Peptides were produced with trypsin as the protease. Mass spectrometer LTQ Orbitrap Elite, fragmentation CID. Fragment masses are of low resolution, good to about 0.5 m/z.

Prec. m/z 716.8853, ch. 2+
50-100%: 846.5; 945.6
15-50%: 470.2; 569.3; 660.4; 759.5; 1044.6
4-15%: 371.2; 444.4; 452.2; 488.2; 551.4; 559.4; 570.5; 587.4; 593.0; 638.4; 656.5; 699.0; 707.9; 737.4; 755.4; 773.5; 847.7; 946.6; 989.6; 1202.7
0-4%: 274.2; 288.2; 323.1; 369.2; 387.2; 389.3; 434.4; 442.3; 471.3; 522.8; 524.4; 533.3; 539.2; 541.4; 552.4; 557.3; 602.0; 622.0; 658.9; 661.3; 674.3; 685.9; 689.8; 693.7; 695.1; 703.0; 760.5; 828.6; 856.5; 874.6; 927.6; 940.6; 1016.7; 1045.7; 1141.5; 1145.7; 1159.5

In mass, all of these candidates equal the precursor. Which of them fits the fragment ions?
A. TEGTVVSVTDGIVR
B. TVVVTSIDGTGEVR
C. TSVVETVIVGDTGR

A fits best. Matches (b and y ions) = 22 for A, 4 for B and 3 for C.

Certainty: 0.99
Interpreted peaks: 274.2 is y_2; 288.2 is b_3; 369.2 is y_3-H2O; 387.2 is y_3; 389.3 is b_4; 444.4 is y_4; 470.2 is b_5-H2O; 471.3 is b_5-H2O isotope; 488.2 is b_5; 541.4 is y_5-H2O; 559.4 is y_5; 569.3 is b_6-H2O; 570.5 is b_6-H2O isotope; 587.4 is b_6; 602.0 is y_12++; 656.5 is b_7-H2O; 660.4 is y_6; 661.3 is y_6 isotope; 674.3 is b_7; 707.9 is prec-H2O++; 755.4 is b_8-H2O; 759.5 is y_7; 760.5 is y_7 isotope; 773.5 is b_8; 828.6 is y_8-H2O; 846.5 is y_8; 847.7 is y_8 isotope; 856.5 is b_9-H2O; 874.6 is b_9; 927.6 is y_9-H2O; 945.6 is y_9; 946.6 is y_9 isotope; 989.6 is b_10; 1044.6 is y_10; 1045.7 is y_10 isotope; 1141.5 is b_12-H2O; 1159.5 is b_12; 1202.7 is y_12